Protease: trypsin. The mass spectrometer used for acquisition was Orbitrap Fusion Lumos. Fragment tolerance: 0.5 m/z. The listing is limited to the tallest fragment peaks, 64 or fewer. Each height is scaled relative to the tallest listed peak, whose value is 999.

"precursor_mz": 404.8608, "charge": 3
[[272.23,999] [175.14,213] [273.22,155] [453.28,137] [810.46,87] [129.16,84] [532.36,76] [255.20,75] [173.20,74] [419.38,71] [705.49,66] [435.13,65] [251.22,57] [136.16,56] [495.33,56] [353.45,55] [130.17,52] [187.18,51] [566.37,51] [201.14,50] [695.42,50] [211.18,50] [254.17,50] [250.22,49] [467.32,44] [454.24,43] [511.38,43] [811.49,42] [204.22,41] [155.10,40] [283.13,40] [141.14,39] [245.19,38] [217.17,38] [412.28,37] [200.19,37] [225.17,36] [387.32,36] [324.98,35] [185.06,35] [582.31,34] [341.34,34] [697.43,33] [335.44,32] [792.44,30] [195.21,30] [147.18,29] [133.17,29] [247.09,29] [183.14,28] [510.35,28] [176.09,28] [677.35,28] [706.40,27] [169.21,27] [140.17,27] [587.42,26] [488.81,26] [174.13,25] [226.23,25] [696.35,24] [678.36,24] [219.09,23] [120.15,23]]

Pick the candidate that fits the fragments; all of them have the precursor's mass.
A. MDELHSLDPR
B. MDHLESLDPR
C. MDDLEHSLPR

A - MDELHSLDPR. Counting the matched b and y ions gives 9 for A, 7 for B and 4 for C.

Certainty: 99%
Peak assignments:
y1: 175.14
y2: 272.23
y3: 387.32
y5: 587.42
b2: 247.09
a2: 219.09